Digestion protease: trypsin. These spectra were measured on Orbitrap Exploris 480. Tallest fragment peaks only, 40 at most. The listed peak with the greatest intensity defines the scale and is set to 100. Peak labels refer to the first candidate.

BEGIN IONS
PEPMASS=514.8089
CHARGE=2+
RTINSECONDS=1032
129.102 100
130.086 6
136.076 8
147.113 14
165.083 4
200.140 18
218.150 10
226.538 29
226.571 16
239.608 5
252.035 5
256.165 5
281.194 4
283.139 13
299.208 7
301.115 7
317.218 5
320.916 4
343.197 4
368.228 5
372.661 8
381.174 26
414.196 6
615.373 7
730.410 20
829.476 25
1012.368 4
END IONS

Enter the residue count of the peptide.
Peptide length = 10 residues.

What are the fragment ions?
147.113 y1
218.150 y2
317.218 y3
730.410 y7
829.476 y8
200.140 b2
299.208 b3
129.102 y1-H2O
130.086 y1-NH3
281.194 b3-H2O
301.115 int(DGQ)
343.197 int(KVD)
414.196 int(DGQL)

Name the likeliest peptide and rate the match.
{"AKVDGQLVAK": "99%"}

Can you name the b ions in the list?
b2 and b3.